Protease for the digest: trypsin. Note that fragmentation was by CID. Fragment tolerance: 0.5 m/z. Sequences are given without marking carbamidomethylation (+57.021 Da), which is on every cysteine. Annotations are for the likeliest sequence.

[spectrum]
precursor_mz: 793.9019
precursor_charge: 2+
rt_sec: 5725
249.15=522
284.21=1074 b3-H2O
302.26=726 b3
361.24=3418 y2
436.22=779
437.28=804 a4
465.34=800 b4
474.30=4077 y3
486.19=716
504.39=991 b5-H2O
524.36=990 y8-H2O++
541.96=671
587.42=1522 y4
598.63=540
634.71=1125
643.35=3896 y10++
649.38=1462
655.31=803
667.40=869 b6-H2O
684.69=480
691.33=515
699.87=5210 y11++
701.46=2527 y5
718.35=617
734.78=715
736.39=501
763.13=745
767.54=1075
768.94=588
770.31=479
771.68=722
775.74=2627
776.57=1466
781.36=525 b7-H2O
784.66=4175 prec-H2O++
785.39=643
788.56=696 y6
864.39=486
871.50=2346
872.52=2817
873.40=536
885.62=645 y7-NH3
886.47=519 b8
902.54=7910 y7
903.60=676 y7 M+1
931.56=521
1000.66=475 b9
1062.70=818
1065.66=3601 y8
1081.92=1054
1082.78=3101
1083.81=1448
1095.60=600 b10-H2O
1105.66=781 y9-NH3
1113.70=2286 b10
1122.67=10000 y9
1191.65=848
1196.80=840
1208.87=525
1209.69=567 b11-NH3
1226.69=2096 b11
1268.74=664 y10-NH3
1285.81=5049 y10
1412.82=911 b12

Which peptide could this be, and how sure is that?
STLYGYNSNIIWR
Probability correct: 99%
Alternative assignments: none in contention

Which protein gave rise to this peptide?
Clumping factor A (clfA, Q53653), residues 507 to 519.